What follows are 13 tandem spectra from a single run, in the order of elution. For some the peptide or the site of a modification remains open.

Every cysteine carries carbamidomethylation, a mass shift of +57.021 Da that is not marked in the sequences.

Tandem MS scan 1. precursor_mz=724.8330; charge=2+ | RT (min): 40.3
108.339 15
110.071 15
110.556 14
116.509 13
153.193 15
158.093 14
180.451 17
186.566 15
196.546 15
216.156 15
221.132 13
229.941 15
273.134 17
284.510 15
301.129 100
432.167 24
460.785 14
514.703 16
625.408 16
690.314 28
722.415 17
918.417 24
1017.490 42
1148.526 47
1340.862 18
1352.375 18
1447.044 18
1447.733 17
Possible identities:
- YHMVDIGGSDAQR	probable, 90%
Theoretical neutral mass: 1447.6514 Da | Share of listed intensity explained: 51% | From protein: Tetratricopeptide repeat protein 38 (TTC38, A0A671YTU2) | Residues the ladder does not order: Y1-H2, D5-I6, G7-R13
Peak identities: 301.13: b2+ | 1148.53: y11+ | 1017.49: y10+ | 690.31: y7+ | 432.17: b3+ | 918.42: y9+ | 273.13: a2+ | 110.07: Imm-H | 158.09: y1-NH3+

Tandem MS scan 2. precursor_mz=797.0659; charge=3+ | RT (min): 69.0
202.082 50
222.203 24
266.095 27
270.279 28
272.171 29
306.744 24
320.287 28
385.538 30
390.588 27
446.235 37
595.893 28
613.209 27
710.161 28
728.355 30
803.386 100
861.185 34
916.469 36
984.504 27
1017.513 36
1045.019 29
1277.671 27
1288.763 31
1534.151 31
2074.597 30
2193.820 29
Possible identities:
- NSVTSRPLEGETTTLEEVSSPR	probable, 90%
Theoretical neutral mass: 2388.1769 Da | Share of listed intensity explained: 45% | From protein: Fibronectin (FN1, A0A671XRQ1) | Residues the ladder does not order: N1-S2, T4-E9, G10-T13, E16-V18, P21-R22
Peak identities: 803.39: y7+ | 202.08: b2+ | 446.24: y4+ | 916.47: y8+ | 1017.51: y9+ | 728.36: b14-H2O++ | 1045.02: y19++ | 272.17: y2+ | 984.50: b9+

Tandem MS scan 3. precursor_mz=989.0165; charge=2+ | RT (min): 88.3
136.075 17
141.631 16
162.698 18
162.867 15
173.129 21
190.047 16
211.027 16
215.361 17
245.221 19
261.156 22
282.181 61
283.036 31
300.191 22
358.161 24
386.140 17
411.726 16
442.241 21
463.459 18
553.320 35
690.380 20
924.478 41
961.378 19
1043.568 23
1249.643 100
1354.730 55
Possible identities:
- VSILEDAPLDSFHHQIR	probable, 90%
Theoretical neutral mass: 1976.0116 Da | Share of listed intensity explained: 45% | From protein: Fatty acid synthase (FASN, A0A671VFH0) | Residues the ladder does not order: V1-I3, L4-A7, P8-D10, S11-F12, H14-R17
Peak identities: 1249.64: y10+ | 282.18: b3-H2O+ | 924.48: y7+ | 553.32: y4+ | 358.16: int(LED) | 300.19: b3+ | 690.38: y5+

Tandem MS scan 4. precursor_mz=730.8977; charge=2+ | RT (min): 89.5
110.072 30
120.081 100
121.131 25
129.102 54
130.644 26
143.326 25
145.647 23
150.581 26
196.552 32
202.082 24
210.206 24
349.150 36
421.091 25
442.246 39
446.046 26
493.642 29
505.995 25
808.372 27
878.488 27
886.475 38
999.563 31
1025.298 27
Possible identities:
- NSFLLGHSPTFLK	probable, 90%
Theoretical neutral mass: 1459.7823 Da | Share of listed intensity explained: 44% | Residues the ladder does not order: N1-S2, G6-K13
Peak identities: 120.08: Imm-F | 129.10: y1-H2O+ | 886.48: y8+ | 349.15: b3+ | 999.56: y9+ | 110.07: Imm-H | 202.08: b2+

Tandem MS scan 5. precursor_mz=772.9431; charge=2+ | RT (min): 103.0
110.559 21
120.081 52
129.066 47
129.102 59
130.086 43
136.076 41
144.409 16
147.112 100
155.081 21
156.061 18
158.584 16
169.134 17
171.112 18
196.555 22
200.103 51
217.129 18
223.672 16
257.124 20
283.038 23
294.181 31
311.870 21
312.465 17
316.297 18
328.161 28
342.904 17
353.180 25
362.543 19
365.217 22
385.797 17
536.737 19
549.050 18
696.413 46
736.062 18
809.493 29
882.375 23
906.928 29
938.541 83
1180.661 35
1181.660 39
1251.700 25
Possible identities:
- RLNQALLEIEAFK	confident, 99%
Theoretical neutral mass: 1543.8722 Da | Share of listed intensity explained: 47% | From protein: Maleylacetoacetate isomerase (GSTZ1, A0A671U9Y0) | Residues the ladder does not order: R1-L6, I9-E10
Peak identities: 147.11: y1+ | 938.54: b8+ | 129.10: y1-H2O+ | 120.08: Imm-F | 696.41: b6+ | 130.09: y1-NH3+ | 1181.66: b10+ M+1 | 1180.66: b10+ | 294.18: y2+ | 809.49: b7+ | 1251.70: b11+ | 365.22: y3+

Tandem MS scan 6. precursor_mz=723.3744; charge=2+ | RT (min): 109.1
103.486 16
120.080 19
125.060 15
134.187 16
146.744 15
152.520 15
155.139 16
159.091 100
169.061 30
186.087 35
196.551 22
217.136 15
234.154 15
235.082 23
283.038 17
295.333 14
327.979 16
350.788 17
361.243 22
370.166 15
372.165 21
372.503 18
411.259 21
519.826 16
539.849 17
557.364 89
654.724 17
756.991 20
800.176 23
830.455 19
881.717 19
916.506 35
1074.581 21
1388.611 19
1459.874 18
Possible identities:
- GQWASPFDPVLTK	probable, 90%
Theoretical neutral mass: 1444.7351 Da | Share of listed intensity explained: 48% | From protein: Thyroxine-binding globulin (LOC115581111, A0A671VZP5) | Residues the ladder does not order: G1-Q2, A4-S5, P6-D8, P9-V10, L11-K13
Peak identities: 159.09: Imm-W | 557.36: y5+ | 186.09: b2+ | 916.51: y8+ | 169.06: b2-NH3+ | 361.24: y3+ | 1074.58: y10+ | 411.26: int(PVLT) | 372.17: b3+ | 120.08: Imm-F

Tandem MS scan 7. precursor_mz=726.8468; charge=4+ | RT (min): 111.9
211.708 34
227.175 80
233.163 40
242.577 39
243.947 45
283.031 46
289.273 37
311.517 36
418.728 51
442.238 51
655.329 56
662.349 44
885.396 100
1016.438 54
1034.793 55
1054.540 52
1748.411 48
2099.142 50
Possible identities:
- LLTEPTGHLIGVDYSEYMHQMANER	possible, 60%
- none of these	possible, 40%
Peak identities: 885.40: y7+ | 227.18: b2+ | 1016.44: y8+

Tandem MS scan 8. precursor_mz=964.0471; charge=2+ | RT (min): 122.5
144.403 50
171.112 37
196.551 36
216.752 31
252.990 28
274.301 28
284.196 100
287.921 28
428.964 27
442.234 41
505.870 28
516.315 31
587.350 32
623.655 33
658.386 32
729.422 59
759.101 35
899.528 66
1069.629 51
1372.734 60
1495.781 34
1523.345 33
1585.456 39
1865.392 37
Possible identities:
- VAIVTASTDGIGLAAAQALGK	probable, 90%
Theoretical neutral mass: 1926.0786 Da | Share of listed intensity explained: 48% | From protein: Dehydrogenase/reductase (SDR family) member 4 (dhrs4, A0A671UR37) | Residues the ladder does not order: V1-A2, V4-A6, S7-D9, G10-I11, G12-L13, Q17-K21
Peak identities: 284.20: b3+ | 899.53: y10+ | 1372.73: y15+ | 729.42: y8+ | 1069.63: y12+ | 171.11: b2+ | 587.35: y6+ | 658.39: y7+ | 516.32: y5+

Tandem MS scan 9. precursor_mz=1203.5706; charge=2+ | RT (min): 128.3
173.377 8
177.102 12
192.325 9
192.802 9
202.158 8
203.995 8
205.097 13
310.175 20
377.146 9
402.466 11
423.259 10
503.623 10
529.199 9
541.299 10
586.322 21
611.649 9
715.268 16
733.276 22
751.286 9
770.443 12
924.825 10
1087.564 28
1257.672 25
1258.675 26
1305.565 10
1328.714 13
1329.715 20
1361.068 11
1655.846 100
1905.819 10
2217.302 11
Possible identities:
- GFGDSTGEPTEAGLTTDALYLYK	probable, 90%
Theoretical neutral mass: 2405.1275 Da | Share of listed intensity explained: 68% | Residues the ladder does not order: G1-F2, G3-D4, S5-E8, P9-E11, G13-L14, T15-D17, A18-L19, Y22-K23
Peak identities: 1655.85: y15+ | 1087.56: y9+ | 1258.68: y11+ M+1 | 1257.67: y11+ | 733.28: b8-H2O+ | 586.32: y4+ | 310.18: y2+ | 1329.72: y12+ M+1 | 1328.71: y12+ | 205.10: b2+ | 770.44: y6+ | 177.10: a2+ | 423.26: y3+ | 751.29: b8+ | 377.15: b4+

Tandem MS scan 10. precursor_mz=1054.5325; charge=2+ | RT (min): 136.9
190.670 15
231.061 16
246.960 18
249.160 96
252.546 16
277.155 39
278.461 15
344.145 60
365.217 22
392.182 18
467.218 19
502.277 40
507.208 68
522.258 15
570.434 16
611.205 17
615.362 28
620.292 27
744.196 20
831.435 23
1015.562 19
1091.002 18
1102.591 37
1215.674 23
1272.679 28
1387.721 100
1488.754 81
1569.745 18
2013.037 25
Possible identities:
- YIDDLTNGLSALSELHAFK at M+1	probable, 90%
Theoretical neutral mass: 2106.0633 Da | Share of listed intensity explained: 55% | Residues the ladder does not order: Y1-I2, T6-G8, A11-L12, S13-E14, A17-K19
Peak identities: 249.16: a2+ | 507.21: b4+ | 344.15: int(IDD) | 502.28: y4+ | 277.16: b2+ | 1102.59: y10+ | 615.36: y5+ | 620.29: b5+ | 831.44: y7+ | 1215.67: y11+ | 365.22: y3+ | 1015.56: y9+ | 392.18: b3+ | 231.06: int(DD)

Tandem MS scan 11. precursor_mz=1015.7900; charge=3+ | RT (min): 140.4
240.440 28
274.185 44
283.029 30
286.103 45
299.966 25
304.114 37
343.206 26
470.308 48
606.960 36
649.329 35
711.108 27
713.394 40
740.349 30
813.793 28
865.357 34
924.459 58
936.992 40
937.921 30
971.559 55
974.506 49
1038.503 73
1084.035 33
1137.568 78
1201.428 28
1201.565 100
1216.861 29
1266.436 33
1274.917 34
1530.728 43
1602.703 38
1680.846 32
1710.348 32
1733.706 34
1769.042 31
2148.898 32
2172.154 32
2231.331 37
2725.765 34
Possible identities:
- STDSFDYANYHTISEIYNFQDM(ox)LVR	probable, 90%
Theoretical neutral mass: 3044.3498 Da | Share of listed intensity explained: 46% | From protein: Carboxypeptidase A1 (CPA1, A0A671V097) | Residues the ladder does not order: S1-D3, S4-I13, S14-I16, F19-Q20, D21-L23, V24-R25
Peak identities: 1201.57: y9+ | 1137.57: y9-CH4SO+ | 1038.50: y8+ | 924.46: y7+ | 974.51: y8-CH4SO+ | 470.31: y4-CH4SO+ | 286.10: b3-H2O+ | 274.19: y2+ | 1530.73: y12+ | 713.39: y6-CH4SO+ | 304.11: b3+ | 649.33: y5+ | 1680.85: y14-CH4SO+

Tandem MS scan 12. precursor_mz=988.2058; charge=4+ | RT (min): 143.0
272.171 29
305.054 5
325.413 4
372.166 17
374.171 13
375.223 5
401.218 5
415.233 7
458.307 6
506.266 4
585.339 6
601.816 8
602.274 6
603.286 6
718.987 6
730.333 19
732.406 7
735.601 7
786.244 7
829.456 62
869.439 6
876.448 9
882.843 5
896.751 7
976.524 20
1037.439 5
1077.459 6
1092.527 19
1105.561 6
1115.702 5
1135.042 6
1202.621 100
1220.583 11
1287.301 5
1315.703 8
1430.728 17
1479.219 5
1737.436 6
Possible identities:
- AHYMVQPLAYH(ox)TPDCNCQGFIDLPEFPFALEPR	possible, 45%
- AHYMVQPLAYHTP(ox)DCNCQGFIDLPEFPFALEPR	unlikely, 15%
- AHYM(ox)VQPLAYHTPDCNCQGFIDLPEFPFALEPR	unlikely, 15%
- AHYMVQP(ox)LAYHTPDCNCQGFIDLPEFPFALEPR	unlikely, 15%
The doubt is over which residue is modified.
Peak identities (first sequence): 1202.62: y10+ | 829.46: y7+ | 272.17: y2+ | 976.52: y8+ | 730.33: b6+ | 372.17: b3+ | 1430.73: y12+ | 374.17: int(PEF) | 1315.70: y11+ | 601.82: y10++ | 415.23: y7++ | 732.41: y6+ | 585.34: y5+ | 602.27: b5+ | 1105.56: y9+ | 401.22: y3+

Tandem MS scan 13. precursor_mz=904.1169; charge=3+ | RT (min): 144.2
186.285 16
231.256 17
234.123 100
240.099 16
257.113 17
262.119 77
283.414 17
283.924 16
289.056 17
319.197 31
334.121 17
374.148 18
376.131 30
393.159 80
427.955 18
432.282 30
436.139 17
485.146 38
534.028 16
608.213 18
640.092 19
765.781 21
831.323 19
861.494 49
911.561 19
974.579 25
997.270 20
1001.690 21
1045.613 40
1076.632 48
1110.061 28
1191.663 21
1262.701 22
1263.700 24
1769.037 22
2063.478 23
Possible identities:
- NFMVINCVAFDHADPSIFTVLTAK	probable, 90%
Theoretical neutral mass: 2709.3295 Da | Share of listed intensity explained: 50% | From protein: Homogentisate 1,2-dioxygenase (HGD, A0A671WHY1) | Residues the ladder does not order: N1-F2, I5-H12, P15-V20, T22-K24
Peak identities: 234.12: a2+ | 393.16: b3+ | 262.12: b2+ | 1076.63: y10+ | 319.20: y3+ | 376.13: b3-NH3+ | 432.28: y4+ | 1110.06: y20++ | 1263.70: y12+ M+1 | 1262.70: y12+ | 1191.66: y11+ | 374.15: int(NCV)

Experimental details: Sample: Sparus aurata. Protein cleavage by trypsin. Acquired on Q Exactive.